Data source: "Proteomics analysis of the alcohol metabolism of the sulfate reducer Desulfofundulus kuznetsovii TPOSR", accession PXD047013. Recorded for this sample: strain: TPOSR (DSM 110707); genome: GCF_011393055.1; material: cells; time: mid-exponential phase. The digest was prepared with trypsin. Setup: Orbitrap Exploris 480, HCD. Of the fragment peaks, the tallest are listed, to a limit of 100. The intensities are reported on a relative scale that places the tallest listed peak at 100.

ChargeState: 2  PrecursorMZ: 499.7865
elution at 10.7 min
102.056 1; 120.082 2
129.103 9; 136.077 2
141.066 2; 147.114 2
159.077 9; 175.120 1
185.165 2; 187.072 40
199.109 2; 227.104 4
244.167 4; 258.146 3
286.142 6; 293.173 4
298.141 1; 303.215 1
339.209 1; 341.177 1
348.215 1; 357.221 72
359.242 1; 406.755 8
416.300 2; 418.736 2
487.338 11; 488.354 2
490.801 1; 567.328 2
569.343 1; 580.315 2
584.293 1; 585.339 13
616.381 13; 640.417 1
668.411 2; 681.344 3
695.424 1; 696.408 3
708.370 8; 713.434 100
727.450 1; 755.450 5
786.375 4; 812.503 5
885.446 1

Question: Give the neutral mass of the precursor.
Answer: Multiplying (m/z − 1.00728) by 2 gives a neutral mass of 997.558 Da.

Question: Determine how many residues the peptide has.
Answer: 9 residues in total.

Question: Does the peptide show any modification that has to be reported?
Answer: No, none to report.

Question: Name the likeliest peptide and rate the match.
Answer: GEVPEAIRK (99%)

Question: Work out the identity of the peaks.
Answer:
  102.056 Imm-E
  129.103 y1-H2O
  147.114 y1
  159.077 a2
  187.072 b2
  199.109 internal-PE-CO
  227.104 internal-PE
  258.146 a3
  286.142 b3
  298.141 internal-PEA
  303.215 y2
  348.215 y6-H2O^2+
  357.221 y6^2+
  406.755 y7^2+
  416.300 y3
  487.338 y4
  567.328 internal-PEAIR
  616.381 y5
  695.424 y6-H2O
  696.408 y6-NH3
  713.434 y6
  812.503 y7